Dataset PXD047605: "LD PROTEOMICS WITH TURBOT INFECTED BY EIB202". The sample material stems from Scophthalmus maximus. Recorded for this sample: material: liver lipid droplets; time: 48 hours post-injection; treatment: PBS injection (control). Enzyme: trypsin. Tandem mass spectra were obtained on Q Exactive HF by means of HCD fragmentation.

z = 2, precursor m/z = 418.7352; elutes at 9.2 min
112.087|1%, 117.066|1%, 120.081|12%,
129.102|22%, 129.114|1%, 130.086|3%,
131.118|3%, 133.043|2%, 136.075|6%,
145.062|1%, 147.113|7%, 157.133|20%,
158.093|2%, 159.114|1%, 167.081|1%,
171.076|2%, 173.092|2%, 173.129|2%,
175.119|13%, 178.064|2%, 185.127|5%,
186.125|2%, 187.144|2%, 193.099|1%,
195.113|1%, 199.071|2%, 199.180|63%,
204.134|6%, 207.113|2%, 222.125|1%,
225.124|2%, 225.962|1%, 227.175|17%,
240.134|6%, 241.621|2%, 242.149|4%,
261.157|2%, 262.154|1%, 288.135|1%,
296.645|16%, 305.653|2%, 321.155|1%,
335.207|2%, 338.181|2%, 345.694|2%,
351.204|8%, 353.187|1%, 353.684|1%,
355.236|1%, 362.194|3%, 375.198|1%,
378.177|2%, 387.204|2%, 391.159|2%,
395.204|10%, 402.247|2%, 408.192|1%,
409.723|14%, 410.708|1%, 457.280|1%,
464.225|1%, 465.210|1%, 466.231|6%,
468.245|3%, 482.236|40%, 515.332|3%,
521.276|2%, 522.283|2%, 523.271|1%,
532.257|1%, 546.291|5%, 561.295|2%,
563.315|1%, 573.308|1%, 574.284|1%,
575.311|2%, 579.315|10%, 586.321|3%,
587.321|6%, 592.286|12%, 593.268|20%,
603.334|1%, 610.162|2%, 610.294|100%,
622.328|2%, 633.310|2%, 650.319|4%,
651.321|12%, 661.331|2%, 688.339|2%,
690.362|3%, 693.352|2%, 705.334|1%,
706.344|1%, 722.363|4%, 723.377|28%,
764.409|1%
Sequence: LLQSGYR
Assignment confidence: confident
PTMs: none
Chemical formula: C37H61N11O11
Monoisotopic mass: 835.4552 Da
Bonds covered: 6 of 6
Peak labels:
175.119: y1
338.181: y2
395.204: y3
482.236: y4
241.621: y4^2
610.294: y5
305.653: y5^2
723.377: y6
362.194: y6^2
227.175: b2
355.236: b3
158.093: y1-17
321.155: y2-17
378.177: y3-17
464.225: y4-18
465.210: y4-17
592.286: y5-18
593.268: y5-17
296.645: y5-18^2
706.344: y6-17
353.187: y6-18^2
199.180: a2
117.066: internal SG-28
145.062: internal SG
242.149: internal LQ
112.087: R-17 immonium
129.114: R immonium
136.075: Y immonium